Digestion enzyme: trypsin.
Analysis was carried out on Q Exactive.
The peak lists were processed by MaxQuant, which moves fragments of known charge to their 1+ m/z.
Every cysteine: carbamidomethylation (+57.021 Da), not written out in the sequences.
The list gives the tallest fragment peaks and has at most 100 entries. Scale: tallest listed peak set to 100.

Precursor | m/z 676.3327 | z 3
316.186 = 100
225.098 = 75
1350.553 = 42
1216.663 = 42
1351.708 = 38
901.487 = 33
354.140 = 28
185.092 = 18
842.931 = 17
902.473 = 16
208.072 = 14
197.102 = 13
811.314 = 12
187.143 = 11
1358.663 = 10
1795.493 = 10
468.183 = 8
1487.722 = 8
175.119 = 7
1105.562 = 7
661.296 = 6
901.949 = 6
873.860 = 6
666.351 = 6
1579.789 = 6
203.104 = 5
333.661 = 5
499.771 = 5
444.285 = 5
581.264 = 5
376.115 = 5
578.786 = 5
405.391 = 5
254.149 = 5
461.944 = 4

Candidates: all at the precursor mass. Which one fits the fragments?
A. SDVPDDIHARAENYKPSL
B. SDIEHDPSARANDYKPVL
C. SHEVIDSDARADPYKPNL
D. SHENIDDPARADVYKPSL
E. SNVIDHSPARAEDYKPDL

D: SHENIDDPARADVYKPSL. Count of matched b and y ions: 2 for A, 0 for B, 3 for C, 11 for D and 1 for E.

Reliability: high, 99%
Peak annotations:
ion	m/z
y3	316.186
y4	444.285
y11	1216.663
y12(2+)	666.351
y16(2+)	901.949
b2	225.098
b3	354.140
b4	468.183
b5	581.264
b7	811.314
b12(2+)	661.296
a2	197.102
internal-PS	185.092